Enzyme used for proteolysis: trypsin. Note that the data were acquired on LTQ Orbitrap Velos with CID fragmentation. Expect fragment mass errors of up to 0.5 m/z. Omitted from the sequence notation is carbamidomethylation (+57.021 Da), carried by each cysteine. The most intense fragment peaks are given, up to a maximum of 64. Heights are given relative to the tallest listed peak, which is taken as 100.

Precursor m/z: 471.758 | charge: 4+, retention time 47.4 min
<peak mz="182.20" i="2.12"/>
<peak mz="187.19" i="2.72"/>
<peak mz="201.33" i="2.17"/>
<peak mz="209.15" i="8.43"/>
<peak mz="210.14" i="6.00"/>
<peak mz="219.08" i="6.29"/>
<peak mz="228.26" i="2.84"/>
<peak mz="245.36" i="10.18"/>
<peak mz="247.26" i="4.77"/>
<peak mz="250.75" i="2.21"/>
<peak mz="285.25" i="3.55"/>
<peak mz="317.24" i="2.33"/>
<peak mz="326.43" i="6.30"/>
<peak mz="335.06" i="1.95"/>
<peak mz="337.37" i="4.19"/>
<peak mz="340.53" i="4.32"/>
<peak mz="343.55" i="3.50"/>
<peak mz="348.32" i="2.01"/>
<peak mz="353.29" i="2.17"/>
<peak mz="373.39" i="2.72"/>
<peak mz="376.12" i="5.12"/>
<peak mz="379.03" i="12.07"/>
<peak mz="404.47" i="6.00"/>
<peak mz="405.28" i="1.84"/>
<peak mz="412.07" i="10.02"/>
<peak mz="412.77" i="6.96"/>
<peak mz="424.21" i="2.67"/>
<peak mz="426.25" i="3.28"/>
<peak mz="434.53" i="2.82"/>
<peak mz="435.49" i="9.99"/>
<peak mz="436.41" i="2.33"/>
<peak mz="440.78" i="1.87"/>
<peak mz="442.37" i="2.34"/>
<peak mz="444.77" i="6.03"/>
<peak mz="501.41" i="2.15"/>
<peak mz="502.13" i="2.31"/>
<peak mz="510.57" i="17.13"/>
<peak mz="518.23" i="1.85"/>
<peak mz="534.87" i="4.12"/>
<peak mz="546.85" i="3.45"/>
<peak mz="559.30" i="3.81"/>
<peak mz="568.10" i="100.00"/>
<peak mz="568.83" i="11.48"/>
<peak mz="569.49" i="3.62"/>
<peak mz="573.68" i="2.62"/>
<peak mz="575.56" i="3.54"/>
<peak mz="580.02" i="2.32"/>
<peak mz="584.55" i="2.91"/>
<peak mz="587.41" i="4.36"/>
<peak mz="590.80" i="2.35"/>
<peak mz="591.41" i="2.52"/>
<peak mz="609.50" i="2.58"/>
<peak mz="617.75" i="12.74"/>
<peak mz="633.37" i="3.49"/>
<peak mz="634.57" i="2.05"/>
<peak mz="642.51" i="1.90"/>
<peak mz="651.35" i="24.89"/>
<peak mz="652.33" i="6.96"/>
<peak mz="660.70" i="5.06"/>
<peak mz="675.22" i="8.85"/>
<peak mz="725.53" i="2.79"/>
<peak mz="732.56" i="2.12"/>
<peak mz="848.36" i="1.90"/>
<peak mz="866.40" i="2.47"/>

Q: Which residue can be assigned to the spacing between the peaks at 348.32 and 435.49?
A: Observed 87.17, residue mass 87.03, matched to serine (S).

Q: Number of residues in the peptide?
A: 17 residues in total.

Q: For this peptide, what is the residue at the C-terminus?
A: Lysine [K].

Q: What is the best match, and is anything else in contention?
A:
#1 M(+15.99)VTSTDVDIVFSKVKAK | confident

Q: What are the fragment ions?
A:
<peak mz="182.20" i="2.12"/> unknown
<peak mz="187.19" i="2.72"/> unknown
<peak mz="201.33" i="2.17"/> unknown
<peak mz="209.15" i="8.43"/> unknown
<peak mz="210.14" i="6.00"/> unknown
<peak mz="219.08" i="6.29"/> unknown
<peak mz="228.26" i="2.84"/> unknown
<peak mz="245.36" i="10.18"/> unknown
<peak mz="247.26" i="4.77"/> b2+
<peak mz="250.75" i="2.21"/> unknown
<peak mz="285.25" i="3.55"/> unknown
<peak mz="317.24" i="2.33"/> unknown
<peak mz="326.43" i="6.30"/> unknown
<peak mz="335.06" i="1.95"/> unknown
<peak mz="337.37" i="4.19"/> unknown
<peak mz="340.53" i="4.32"/> unknown
<peak mz="343.55" i="3.50"/> unknown
<peak mz="348.32" i="2.01"/> b3+
<peak mz="353.29" i="2.17"/> unknown
<peak mz="373.39" i="2.72"/> unknown
<peak mz="376.12" i="5.12"/> unknown
<peak mz="379.03" i="12.07"/> y10+++
<peak mz="404.47" i="6.00"/> unknown
<peak mz="405.28" i="1.84"/> unknown
<peak mz="412.07" i="10.02"/> y11+++
<peak mz="412.77" i="6.96"/> unknown
<peak mz="424.21" i="2.67"/> unknown
<peak mz="426.25" i="3.28"/> unknown
<peak mz="434.53" i="2.82"/> unknown
<peak mz="435.49" i="9.99"/> b4+
<peak mz="436.41" i="2.33"/> b4+ isotope
<peak mz="440.78" i="1.87"/> unknown
<peak mz="442.37" i="2.34"/> unknown
<peak mz="444.77" i="6.03"/> unknown
<peak mz="501.41" i="2.15"/> unknown
<peak mz="502.13" i="2.31"/> unknown
<peak mz="510.57" i="17.13"/> y9++
<peak mz="518.23" i="1.85"/> unknown
<peak mz="534.87" i="4.12"/> unknown
<peak mz="546.85" i="3.45"/> unknown
<peak mz="559.30" i="3.81"/> unknown
<peak mz="568.10" i="100.00"/> y10++
<peak mz="568.83" i="11.48"/> unknown
<peak mz="569.49" i="3.62"/> unknown
<peak mz="573.68" i="2.62"/> y5+
<peak mz="575.56" i="3.54"/> unknown
<peak mz="580.02" i="2.32"/> unknown
<peak mz="584.55" i="2.91"/> unknown
<peak mz="587.41" i="4.36"/> unknown
<peak mz="590.80" i="2.35"/> unknown
<peak mz="591.41" i="2.52"/> unknown
<peak mz="609.50" i="2.58"/> unknown
<peak mz="617.75" i="12.74"/> y11++
<peak mz="633.37" i="3.49"/> unknown
<peak mz="634.57" i="2.05"/> unknown
<peak mz="642.51" i="1.90"/> unknown
<peak mz="651.35" i="24.89"/> b6+
<peak mz="652.33" i="6.96"/> b6+ isotope
<peak mz="660.70" i="5.06"/> y6+
<peak mz="675.22" i="8.85"/> y12++
<peak mz="725.53" i="2.79"/> unknown
<peak mz="732.56" i="2.12"/> unknown
<peak mz="848.36" i="1.90"/> unknown
<peak mz="866.40" i="2.47"/> unknown